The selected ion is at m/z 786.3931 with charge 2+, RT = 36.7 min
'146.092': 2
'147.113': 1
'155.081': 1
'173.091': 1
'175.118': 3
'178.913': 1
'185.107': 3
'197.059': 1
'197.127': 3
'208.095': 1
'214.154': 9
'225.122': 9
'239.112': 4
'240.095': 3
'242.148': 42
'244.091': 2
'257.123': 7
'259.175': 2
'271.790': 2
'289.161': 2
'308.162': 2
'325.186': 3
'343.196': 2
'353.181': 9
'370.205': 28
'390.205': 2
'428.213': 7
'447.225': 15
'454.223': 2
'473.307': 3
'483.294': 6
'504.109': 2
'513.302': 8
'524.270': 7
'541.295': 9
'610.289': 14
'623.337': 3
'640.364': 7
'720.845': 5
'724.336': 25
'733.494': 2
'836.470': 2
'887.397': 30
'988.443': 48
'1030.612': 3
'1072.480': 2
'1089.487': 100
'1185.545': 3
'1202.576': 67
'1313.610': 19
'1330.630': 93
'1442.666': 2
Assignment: IQQLTTYNYGTNR [confident, 99%]
Theoretical neutral mass: 1570.7740 Da; Precursor mass error: -1.5 ppm; Matched intensity: 86%; Bonds covered: 11 of 12; Precursor neutral mass: 1570.772 Da; Stretches of unproven order: I1-Q2
Identified fragments: 175.118: y1+ | 214.154: a2+ | 225.122: b2-NH3+ | 242.148: b2+ | 257.123: int(QQ) | 289.161: y2+ | 325.186: int(QLT-H2O) | 343.196: int(QLT) | 353.181: b3-NH3+ | 370.205: b3+ | 390.205: y3+ | 447.225: y4+ | 483.294: b4+ | 610.289: y5+ | 720.845: y12-H2O++ | 724.336: y6+ | 887.397: y7+ | 988.443: y8+ | 1089.487: y9+ | 1185.545: y10-NH3+ | 1202.576: y10+ | 1313.610: y11-NH3+ | 1330.630: y11+

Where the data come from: This one is from Arabidopsis thaliana. GSrhino tag affinity purification on IgG magnetic beads from total protein extracts (some with DSP cross-linking or digitonin, or TAP), on-bead or in-solution Trypsin/Lys-C digestion, label-free LC-MS/MS on LTQ Orbitrap Velos or Q Exactive. Protease used: trypsin.